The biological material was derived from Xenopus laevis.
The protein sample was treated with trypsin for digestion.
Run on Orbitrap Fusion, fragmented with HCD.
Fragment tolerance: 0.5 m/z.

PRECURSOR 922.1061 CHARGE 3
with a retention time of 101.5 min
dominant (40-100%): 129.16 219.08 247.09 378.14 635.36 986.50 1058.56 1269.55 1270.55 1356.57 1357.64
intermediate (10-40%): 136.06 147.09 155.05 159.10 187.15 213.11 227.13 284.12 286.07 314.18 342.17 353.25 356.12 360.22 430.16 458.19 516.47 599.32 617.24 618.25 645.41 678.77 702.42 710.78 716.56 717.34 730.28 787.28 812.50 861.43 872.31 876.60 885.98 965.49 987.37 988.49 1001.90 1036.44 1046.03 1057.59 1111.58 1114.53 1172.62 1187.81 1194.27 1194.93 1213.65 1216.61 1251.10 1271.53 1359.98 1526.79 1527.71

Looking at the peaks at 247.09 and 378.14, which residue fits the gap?
Measured gap 131.05 versus residue mass 131.04: a match to methionine (M).

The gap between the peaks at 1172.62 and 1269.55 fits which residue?
Gap: 96.93 | Match: proline (P) | Residue mass: 97.05

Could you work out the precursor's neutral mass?
It is 2763.296 Da, since (m/z − 1.00728) × 3 gives that value.

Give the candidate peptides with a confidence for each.
M(ox)VMPAWFDLMGLSPDAPEDEAGIKK
Chance of being right: 90%
Not ruled out: MVM(ox)PAWFDLMGLSPDAPEDEAGIKK (10%)

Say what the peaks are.
m/z 147.09: y1
m/z 516.47: y5
m/z 645.41: y6
m/z 986.50: y9
m/z 1057.59: y10
m/z 1172.62: y11
m/z 1269.55: y12
m/z 635.36: y12(2+)
m/z 1356.57: y13
m/z 678.77: y13(2+)
m/z 1526.79: y15
m/z 885.98: y17(2+)
m/z 1194.27: y22(2+)
m/z 247.09: b2
m/z 378.14: b3
m/z 129.16: y1-H2O
m/z 360.22: b3-H2O
m/z 458.19: b4-NH3
m/z 861.43: b7-H2O
m/z 219.08: a2
m/z 1251.10: y23-NH3(2+) or y23-H2O(2+)
m/z 159.10: immonium W
m/z 987.37: y9 isotope
m/z 1270.55: y12 isotope
m/z 1357.64: y13 isotope
m/z 1527.71: y15 isotope

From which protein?
palmitoyl-protein hydrolase (lypla2.S, Q7ZXQ6), residues 70 to 94; it is shared, with other genes numbering 2.

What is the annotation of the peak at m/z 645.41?
Ion y6 is the peak at m/z 645.41: the last 6 residues (EAGIKK), charge 1+.

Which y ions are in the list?
y1, y5, y6, y9, y10, y11, y12, y13, y15, y17 and y22.